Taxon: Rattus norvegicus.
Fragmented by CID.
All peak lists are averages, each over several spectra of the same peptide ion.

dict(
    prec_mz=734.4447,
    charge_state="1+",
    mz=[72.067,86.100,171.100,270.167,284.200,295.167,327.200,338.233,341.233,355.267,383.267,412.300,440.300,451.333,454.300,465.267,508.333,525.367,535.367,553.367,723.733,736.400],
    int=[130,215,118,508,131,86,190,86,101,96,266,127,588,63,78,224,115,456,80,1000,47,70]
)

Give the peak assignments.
{"295.167": "y2", "465.267": "y4", "383.267": "b4", "440.300": "b5", "553.367": "b6", "535.367": "b6-H2O", "355.267": "a4", "412.300": "a5", "284.200": "int(LGI)"}

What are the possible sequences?
GLVLGIY
Reliability: confident

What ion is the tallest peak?
The peak at m/z 553.367 comes from b6, that is, the first 6 residues (GLVLGI), charge 1+.

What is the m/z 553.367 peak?
m/z 553.367 is labelled b6, which refers to the first 6 residues (GLVLGI), charge 1+.

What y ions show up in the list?
y2 and y4.

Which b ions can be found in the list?
b4, b5 and b6.